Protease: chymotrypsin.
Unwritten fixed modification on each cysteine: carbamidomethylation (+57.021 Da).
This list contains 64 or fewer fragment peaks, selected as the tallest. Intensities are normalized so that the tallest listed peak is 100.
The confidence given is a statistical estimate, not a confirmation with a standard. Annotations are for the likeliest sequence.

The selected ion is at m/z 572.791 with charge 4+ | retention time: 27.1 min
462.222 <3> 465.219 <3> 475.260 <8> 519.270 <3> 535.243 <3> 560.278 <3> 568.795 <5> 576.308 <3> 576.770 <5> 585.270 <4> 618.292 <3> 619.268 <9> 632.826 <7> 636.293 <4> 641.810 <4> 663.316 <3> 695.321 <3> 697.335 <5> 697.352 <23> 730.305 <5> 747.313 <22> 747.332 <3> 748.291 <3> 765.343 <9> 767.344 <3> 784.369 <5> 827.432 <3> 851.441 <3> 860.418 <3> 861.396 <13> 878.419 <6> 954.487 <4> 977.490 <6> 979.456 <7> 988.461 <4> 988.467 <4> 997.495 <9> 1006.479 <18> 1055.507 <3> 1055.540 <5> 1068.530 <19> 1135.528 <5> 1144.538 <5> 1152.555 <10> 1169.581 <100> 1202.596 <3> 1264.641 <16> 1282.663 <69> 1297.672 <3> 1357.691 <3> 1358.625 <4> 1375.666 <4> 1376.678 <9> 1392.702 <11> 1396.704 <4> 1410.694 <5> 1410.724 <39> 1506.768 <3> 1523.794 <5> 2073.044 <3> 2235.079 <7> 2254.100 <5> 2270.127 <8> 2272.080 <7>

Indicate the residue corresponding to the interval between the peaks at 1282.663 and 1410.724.
Delta = 128.061; match: glutamine (Q) (residue mass 128.059).

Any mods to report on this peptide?
No modifications to list.

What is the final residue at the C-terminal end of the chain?
Asparagine (N).

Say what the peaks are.
y11 at 1169.58, y12 at 1282.66, y13 at 1410.72, y13-NH3++ at 697.35, y10 at 1068.53, b8 at 1006.48, y12-H2O at 1264.64, b7-NH3 at 861.40, y13-H2O at 1392.70, y11-NH3 at 1152.56, b5-NH3 at 619.27, y9 at 997.50, b6 at 765.34, y4 at 475.26, y12-H2O++ at 632.83, b7 at 878.42, y11-NH3++ at 576.77, y7 at 784.37, y14 at 1523.79, b8-H2O at 988.47, b5 at 636.29, b6-H2O at 747.33, y7-NH3 at 767.34, y18 at 2073.04, b5-H2O at 618.29, b9++ at 560.28, internal YEEL at 535.24, b10-H2O at 1202.60, y14-NH3 at 1506.77, b7-H2O at 860.42, y8-NH3++ at 462.22

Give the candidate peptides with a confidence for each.
QSKYEELQITAGRHGDSVRN
Probability correct: 0.99

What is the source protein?
Keratin, type II cytoskeletal 1 (KRT1, P04264, Homo sapiens), residues 374 to 393.

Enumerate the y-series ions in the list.
y4, y7, y9, y10, y11, y12, y13, y14 and y18.

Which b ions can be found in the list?
b5, b6, b7, b8 and b9.

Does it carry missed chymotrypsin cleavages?
2 altogether: after Y4 and L7.